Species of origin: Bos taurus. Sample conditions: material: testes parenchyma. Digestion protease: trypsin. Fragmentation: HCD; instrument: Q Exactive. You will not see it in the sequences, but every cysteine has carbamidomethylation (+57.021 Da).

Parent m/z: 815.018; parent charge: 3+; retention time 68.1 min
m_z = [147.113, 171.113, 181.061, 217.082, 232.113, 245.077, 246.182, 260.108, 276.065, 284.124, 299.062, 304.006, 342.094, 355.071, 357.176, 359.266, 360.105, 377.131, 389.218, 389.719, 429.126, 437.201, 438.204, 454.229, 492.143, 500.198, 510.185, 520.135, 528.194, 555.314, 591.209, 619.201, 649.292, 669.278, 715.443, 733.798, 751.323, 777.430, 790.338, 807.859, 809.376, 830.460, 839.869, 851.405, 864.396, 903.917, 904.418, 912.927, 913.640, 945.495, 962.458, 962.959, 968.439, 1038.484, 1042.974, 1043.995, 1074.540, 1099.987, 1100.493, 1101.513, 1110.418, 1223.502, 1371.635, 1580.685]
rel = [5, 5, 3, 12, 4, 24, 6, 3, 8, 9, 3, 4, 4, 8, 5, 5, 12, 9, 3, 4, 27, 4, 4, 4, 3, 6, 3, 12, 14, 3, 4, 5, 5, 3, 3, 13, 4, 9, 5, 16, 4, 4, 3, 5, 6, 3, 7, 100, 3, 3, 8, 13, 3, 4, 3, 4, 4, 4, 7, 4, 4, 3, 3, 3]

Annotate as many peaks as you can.
y(1) +K 147.113; y(2) +V 246.182; y(3) +L 359.266; y(6) +INE 715.443; y(7) +D 830.460; y(8) +D 945.495; y(9) +E 1074.540; y(11) +CH 1371.635; y(14)++ +GGE 807.859; y(15)++ +L 864.396; y(16)++ +P 912.927; y(17)++ +V 962.458; y(19)++ +DC 1099.987; b(2) +DE 245.077; b(3) +D 360.105; b(4) +C 520.135; b(5) +V 619.201; y(16)-H2O++ 903.917; y(16)-NH3++ 904.418; b(3)-H2O 342.094; a(2) 217.082; a(4) 492.143; a(5) 591.209; LG internal 171.113; CV-CO internal 232.113; CV internal 260.108; DC internal 276.065; INE internal 357.176; PLGGE internal 454.229; y(17)++ isotope 962.959; y(19)++ isotope 1100.493

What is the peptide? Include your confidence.
DEDCVPLGGECHEDDINELVK, very high, 99%